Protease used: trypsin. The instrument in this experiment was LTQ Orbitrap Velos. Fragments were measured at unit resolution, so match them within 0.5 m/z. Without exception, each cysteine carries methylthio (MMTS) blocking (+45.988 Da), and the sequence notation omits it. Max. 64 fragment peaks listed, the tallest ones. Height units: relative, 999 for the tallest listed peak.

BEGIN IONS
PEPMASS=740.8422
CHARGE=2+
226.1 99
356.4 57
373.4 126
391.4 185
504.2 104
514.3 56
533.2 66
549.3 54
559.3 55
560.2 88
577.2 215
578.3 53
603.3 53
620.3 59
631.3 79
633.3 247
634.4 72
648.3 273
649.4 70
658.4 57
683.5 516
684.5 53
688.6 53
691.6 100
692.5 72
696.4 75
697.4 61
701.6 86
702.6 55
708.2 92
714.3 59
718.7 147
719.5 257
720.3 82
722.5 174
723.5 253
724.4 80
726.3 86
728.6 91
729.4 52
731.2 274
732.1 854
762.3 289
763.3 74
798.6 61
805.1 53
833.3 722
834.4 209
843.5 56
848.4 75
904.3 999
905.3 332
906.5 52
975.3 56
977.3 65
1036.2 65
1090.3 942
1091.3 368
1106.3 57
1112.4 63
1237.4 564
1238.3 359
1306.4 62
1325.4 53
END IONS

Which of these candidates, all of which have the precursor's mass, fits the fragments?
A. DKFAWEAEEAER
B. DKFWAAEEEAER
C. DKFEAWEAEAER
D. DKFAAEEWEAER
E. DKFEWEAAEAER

Answer: B
Matching b and y ions: 12 for A, 16 for B, 9 for C, 9 for D and 9 for E.

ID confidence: near certain
Peak labels:
b2-H2O 226.1
b3 391.4
y4 504.2
a4 549.3
b4-H2O 559.3
b4-NH3 560.2
b4 577.2
b4 iso1 578.3
a5 620.3
b5-NH3 631.3
y5 633.3
y5 iso1 634.4
b5 648.3
b5 iso1 649.4
y11^2 683.5
b6 719.5
b6 iso1 720.3
prec-H2O^2 732.1
y6 762.3
y6 iso1 763.3
y7 833.3
y7 iso1 834.4
b7 848.4
y8 904.3
y8 iso1 905.3
b8 977.3
y9 1090.3
y9 iso1 1091.3
b9 1106.3
y10 1237.4
y10 iso1 1238.3
b11 1306.4